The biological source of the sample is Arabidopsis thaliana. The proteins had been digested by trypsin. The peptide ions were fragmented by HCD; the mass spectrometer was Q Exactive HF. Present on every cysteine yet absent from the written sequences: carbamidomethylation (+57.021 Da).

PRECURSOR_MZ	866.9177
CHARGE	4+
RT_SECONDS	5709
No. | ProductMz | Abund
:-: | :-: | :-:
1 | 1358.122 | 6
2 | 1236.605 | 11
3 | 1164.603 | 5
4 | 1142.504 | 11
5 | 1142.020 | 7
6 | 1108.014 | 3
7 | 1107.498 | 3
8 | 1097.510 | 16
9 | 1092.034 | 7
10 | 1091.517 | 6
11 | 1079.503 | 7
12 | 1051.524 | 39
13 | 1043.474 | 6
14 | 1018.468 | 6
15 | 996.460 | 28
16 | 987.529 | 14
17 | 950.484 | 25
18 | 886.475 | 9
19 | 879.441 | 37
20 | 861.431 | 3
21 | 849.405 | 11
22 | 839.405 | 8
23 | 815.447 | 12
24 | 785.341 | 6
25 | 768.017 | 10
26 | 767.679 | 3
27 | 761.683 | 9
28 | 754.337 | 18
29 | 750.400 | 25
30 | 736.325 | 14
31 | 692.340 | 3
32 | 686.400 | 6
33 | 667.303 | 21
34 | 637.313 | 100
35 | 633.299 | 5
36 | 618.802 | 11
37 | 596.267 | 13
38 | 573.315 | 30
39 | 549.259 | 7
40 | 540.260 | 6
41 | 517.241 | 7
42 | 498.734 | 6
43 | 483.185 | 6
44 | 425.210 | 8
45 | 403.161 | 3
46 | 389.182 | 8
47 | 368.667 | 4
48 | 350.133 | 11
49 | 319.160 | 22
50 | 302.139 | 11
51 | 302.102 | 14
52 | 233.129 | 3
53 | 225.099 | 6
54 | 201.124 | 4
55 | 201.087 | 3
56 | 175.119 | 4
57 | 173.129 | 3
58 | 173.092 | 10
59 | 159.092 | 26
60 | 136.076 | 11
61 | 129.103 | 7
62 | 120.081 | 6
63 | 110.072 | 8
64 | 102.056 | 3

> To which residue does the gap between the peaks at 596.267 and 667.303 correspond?
The distance between the peaks is 71.036, which fits the residue mass of alanine (A), 71.037.

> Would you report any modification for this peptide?
Yes, it is modified: oxidation on M27.

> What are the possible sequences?
HSEELASLETWDNGKPYQQSLTAEIPM(ox)FAR
Confidence: very strong, 99%

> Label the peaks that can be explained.
102.056 = imm E; 110.072 = imm H; 120.081 = imm F; 136.076 = imm Y; 159.092 = imm W; 173.092 = internal TA; 173.129 = internal SL-CO; 175.119 = y1; 201.087 = internal AE; 201.124 = internal SL; 225.099 = b2; 319.160 = y5²⁺; 368.667 = b7-H2O²⁺; 389.182 = internal PYQ; 403.161 = internal TWD; 425.210 = b8-H2O²⁺; 483.185 = b4; 498.734 = b9²⁺; 517.241 = internal PYQQ; 540.260 = y4; 549.259 = b10²⁺; 573.315 = y5-CH4SO; 596.267 = b5; 633.299 = b11-H2O²⁺; 637.313 = y5; 667.303 = b6; 686.400 = y6-CH4SO; 736.325 = b7-H2O; 750.400 = y6; 754.337 = b7; 767.679 = b20³⁺; 785.341 = b14²⁺; 815.447 = y7-CH4SO; 861.431 = y7-H2O; 879.441 = y7; 886.475 = y8-CH4SO; 950.484 = y8; 987.529 = y9-CH4SO; 996.460 = b9; 1043.474 = b18²⁺; 1051.524 = y9; 1079.503 = b10-H2O; 1097.510 = b10; 1107.498 = b19²⁺; 1142.020 = b20-H2O²⁺; 1142.504 = b20-NH3²⁺; 1164.603 = y10; 1358.122 = b24²⁺

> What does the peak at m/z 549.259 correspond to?
Assignment for m/z 549.259: b10²⁺, i.e. the first 10 residues (HSEELASLET), charge 2+.

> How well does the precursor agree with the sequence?
The theoretical m/z is 866.9161, which gives an error of +1.8 ppm.

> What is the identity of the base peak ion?
The annotation at m/z 637.313 is y5, which stands for the last 5 residues (PMFAR), charge 1+.